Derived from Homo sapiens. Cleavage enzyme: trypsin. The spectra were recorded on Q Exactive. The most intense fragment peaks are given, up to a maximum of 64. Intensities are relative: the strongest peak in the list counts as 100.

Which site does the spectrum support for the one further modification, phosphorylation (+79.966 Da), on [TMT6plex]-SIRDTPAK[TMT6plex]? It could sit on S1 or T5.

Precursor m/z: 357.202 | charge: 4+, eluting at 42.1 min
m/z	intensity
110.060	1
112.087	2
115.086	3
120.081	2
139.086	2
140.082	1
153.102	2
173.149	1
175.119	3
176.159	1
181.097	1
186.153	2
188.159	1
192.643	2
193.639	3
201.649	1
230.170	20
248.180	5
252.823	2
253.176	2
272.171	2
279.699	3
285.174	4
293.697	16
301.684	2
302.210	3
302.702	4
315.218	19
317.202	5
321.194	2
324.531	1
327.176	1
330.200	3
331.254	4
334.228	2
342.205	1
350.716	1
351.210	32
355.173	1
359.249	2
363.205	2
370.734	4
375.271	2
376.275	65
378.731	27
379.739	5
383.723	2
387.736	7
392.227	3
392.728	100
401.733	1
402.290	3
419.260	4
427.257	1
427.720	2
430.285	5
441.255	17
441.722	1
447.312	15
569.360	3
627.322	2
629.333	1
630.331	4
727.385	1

T5 carries the modification: [TMT6plex]-SIRDT[Phospho]PAK[TMT6plex]. The modification must be on T5, not on S1, to fit b3^2 at 293.697, b1 at 317.202 and b4^2 at 351.210.

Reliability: very strong
Matched peaks: 112.087 = Imm-R-17, 230.170 = tag ion, 293.697 = b3^2, 317.202 = b1, 342.205 = b4-18^2, 351.210 = b4^2, 359.249 = y1-17, 376.275 = y1, 392.728 = b5-98^2, 402.290 = a2, 430.285 = b2, 441.255 = b6-98^2, 441.722 = b5^2, 447.312 = y2, 569.360 = b3-17